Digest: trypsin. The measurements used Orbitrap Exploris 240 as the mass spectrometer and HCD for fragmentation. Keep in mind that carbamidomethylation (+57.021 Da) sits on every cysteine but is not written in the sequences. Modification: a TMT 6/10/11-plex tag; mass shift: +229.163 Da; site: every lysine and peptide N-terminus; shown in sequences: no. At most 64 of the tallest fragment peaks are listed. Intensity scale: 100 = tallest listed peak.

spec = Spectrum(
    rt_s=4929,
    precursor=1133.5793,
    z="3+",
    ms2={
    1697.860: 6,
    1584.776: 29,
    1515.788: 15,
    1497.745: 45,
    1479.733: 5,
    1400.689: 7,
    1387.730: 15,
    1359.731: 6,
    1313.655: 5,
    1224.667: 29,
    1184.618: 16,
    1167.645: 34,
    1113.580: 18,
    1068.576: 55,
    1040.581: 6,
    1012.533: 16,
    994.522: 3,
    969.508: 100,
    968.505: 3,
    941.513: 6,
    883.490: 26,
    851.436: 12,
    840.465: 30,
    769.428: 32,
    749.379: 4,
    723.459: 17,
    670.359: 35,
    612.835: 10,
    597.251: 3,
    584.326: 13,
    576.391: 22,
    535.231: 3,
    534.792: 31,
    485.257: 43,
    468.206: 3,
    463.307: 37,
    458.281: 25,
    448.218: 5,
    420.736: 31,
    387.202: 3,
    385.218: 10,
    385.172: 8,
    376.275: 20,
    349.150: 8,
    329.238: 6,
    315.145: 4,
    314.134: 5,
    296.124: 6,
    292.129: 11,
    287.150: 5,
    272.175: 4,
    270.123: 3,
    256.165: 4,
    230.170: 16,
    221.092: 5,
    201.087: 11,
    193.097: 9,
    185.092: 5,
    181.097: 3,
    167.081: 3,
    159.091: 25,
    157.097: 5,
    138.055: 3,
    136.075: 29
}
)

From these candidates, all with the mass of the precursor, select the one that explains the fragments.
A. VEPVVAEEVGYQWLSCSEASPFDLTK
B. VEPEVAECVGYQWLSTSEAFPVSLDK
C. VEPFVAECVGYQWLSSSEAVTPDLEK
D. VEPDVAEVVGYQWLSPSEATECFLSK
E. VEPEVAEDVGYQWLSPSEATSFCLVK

The answer is D.

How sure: near certain, 99%
Ion assignments: 136.08 = immonium Y, 157.10 = internal VG, 159.09 = immonium W, 167.08 = internal SP-H2O, 185.09 = internal SP, 193.10 = internal GY-CO, 201.09 = internal AE, 221.09 = internal GY, 230.17 = tag ion, 256.17 = internal VVG, 287.15 = internal QW-CO, 292.13 = internal YQ, 296.12 = internal PSE-H2O, 314.13 = internal PSE, 315.15 = internal QW, 329.24 = b1, 349.15 = internal GYQ, 376.28 = y1, 385.17 = internal PSEA, 387.20 = internal WLS, 448.22 = internal VGYQ, 458.28 = b2, 463.31 = y2, 535.23 = internal GYQW, 576.39 = y3, 670.36 = b4, 723.46 = y4, 749.38 = y11++, 769.43 = b5, 840.47 = b6, 883.49 = y5, 941.51 = a7, 969.51 = b7, 994.52 = y6-H2O, 1012.53 = y6, 1040.58 = a8, 1068.58 = b8, 1113.58 = y7, 1167.65 = b9, 1184.62 = y8, 1224.67 = b10, 1313.66 = y9, 1359.73 = a11, 1387.73 = b11, 1400.69 = y10, 1479.73 = y11-H2O, 1497.75 = y11, 1515.79 = b12, 1584.78 = y12, 1697.86 = y13